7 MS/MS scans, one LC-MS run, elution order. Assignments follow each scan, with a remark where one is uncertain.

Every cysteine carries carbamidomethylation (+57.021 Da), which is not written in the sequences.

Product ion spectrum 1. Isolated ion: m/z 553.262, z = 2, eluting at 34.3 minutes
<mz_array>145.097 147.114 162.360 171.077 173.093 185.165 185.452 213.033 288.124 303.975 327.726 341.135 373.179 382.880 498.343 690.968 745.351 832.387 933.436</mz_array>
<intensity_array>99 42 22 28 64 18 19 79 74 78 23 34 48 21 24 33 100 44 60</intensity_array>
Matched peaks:
745.351	y6
145.097	a2
173.093	b2
933.436	y8
373.179	y6²⁺
832.387	y7
147.114	y1
Suggested sequence: TATSPWDAEK, probability 90%
PTMs: none; Taxon: Danio rerio; Measured neutral mass: 1104.509 Da

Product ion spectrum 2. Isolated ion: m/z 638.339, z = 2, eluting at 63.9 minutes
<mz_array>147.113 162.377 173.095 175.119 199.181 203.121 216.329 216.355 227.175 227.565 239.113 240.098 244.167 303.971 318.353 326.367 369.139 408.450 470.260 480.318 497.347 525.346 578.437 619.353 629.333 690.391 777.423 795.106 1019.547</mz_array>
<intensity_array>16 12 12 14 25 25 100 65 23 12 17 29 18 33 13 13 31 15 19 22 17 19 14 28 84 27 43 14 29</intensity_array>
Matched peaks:
629.333	precursor-H2O²⁺
777.423	y7
369.139	b3-NH3
240.098	b2-NH3
1019.547	y9
619.353	y5
690.391	y6
239.113	b2-H2O
175.119	y1
Suggested sequence: QQELSASPFLR, probability 95%
PTMs: none; Taxon: Danio rerio; Measured neutral mass: 1274.663 Da

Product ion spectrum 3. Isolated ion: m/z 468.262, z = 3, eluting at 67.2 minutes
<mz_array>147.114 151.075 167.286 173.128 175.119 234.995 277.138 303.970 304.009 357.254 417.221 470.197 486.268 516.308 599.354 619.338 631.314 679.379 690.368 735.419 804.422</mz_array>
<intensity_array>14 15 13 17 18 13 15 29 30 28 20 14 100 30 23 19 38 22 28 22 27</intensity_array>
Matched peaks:
486.268	b4
357.254	y3
804.422	y7
599.354	b5
619.338	y5
147.114	y1
Suggested sequence: RSLEIGQDFPLK, probability 85%
PTMs: none; Taxon: Danio rerio; Measured neutral mass: 1401.764 Da

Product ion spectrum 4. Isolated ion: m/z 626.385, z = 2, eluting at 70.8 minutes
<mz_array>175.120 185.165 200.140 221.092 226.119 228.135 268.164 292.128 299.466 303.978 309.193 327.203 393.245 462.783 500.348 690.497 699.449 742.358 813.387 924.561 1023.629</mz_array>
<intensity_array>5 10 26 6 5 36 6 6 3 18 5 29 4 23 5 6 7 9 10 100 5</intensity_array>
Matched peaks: none
Suggested sequence: unknown
Measured neutral mass: 1250.755 Da

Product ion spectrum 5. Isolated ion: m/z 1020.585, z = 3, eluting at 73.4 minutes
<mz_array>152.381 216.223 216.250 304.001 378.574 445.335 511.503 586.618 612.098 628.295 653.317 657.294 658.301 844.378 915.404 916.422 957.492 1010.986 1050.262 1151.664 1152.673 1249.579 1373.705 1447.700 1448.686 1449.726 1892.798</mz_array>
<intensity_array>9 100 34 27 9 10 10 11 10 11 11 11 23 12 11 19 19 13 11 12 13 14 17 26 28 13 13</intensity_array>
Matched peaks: none
Suggested sequence: unassigned
Measured neutral mass: 3058.733 Da

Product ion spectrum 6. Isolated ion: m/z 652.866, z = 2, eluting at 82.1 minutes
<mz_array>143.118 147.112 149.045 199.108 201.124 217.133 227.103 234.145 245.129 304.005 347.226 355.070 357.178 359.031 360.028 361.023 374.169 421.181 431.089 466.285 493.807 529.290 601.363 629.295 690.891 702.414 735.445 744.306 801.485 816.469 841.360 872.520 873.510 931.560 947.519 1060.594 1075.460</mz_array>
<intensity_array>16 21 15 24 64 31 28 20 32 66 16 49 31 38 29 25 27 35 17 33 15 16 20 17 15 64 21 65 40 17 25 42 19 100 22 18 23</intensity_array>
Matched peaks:
931.560	y8
466.285	y8²⁺
245.129	b2
217.133	a2
374.169	b3
147.112	y1
735.445	y6
1060.594	y9
Suggested sequence: FPEPVINVYVK, probability 65%
Measured neutral mass: 1303.717 Da

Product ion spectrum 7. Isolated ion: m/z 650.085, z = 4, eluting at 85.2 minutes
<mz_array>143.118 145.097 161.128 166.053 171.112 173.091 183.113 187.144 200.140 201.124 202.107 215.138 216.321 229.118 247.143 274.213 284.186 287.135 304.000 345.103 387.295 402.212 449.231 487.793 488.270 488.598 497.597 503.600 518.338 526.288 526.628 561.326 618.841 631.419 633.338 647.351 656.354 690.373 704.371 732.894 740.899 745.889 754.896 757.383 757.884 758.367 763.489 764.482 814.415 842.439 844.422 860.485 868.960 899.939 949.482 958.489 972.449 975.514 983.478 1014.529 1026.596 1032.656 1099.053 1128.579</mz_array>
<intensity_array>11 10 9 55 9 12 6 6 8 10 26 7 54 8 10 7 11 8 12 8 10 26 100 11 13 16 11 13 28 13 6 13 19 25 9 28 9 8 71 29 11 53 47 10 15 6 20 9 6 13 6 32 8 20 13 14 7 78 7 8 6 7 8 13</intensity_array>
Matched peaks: none
Suggested sequence: unknown
Measured neutral mass: 2596.311 Da

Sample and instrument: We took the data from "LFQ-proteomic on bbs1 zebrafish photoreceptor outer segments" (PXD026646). Organism(s): Danio rerio. Study of the role of Bbs1/BBSome in zebrafish photoreceptor outer segment protein composition. Outer segments were mechanically isolated and sucrose-gradient enriched from adult (5 month) zygotic bbs1 mutants and wild-type sibling controls (4 pooled samples each) and analysed by label-free quantitative proteomics. Sample details: material: photoreceptor outer segments (retina); genotype: bbs1 knockout; time: adult, 5 months; extract: sucrose gradient enriched outer segments. Protease used: trypsin. Instrument: Q Exactive HF (fragmentation by HCD).